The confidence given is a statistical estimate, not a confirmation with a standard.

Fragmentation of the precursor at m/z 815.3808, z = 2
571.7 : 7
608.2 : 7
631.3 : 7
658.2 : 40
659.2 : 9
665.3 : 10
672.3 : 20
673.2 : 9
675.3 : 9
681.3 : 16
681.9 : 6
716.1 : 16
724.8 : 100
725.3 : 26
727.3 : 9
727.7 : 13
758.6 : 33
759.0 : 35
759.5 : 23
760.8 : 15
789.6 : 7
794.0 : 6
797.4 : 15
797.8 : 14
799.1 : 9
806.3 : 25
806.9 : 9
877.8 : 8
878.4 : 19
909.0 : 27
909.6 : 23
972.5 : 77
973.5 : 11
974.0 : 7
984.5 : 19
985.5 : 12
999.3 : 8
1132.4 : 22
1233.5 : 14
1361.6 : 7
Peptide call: (tmtpro)-YYQNVC(cam)TQSY 0.99
Formula: C66[13C]7H105N15[15N]2O23S
Calculated mass: 1628.7465 Da
Intensity explained: 34%
Bonds covered: 6 of 9
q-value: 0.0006
Order taken from the database: Y1-Y2, N4-V5, S9-Y10
Matched peaks:
571.7 : 7 <?>
608.2 : 7 <?>
631.3 : 7 <b_2>
658.2 : 40 <y_5>
659.2 : 9 <y_5 iso1>
665.3 : 10 <?>
672.3 : 20 <?>
673.2 : 9 <?>
675.3 : 9 <?>
681.3 : 16 <?>
681.9 : 6 <?>
716.1 : 16 <?>
724.8 : 100 <?>
725.3 : 26 <?>
727.3 : 9 <?>
727.7 : 13 <?>
758.6 : 33 <?>
759.0 : 35 <b_3>
759.5 : 23 <?>
760.8 : 15 <?>
789.6 : 7 <?>
794.0 : 6 <?>
797.4 : 15 <?>
797.8 : 14 <?>
799.1 : 9 <?>
806.3 : 25 <precursor-H2O²⁺>
806.9 : 9 <?>
877.8 : 8 <?>
878.4 : 19 <?>
909.0 : 27 <?>
909.6 : 23 <?>
972.5 : 77 <b_5>
973.5 : 11 <b_5 iso1>
974.0 : 7 <?>
984.5 : 19 <?>
985.5 : 12 <?>
999.3 : 8 <y_8>
1132.4 : 22 <b_6>
1233.5 : 14 <b_7>
1361.6 : 7 <b_8>

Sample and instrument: Sampled organism(s): Macaca mulatta. The sample: run type: fraction series; material: seminal fluid; mixed conditions: pre-THC, moderate THC, heavy THC and post-discontinuation samples plus pooled reference. Proteins were digested with trypsin. The experiment used Orbitrap Fusion as its mass spectrometer. The fragment scans are low resolution (about ±0.5 m/z).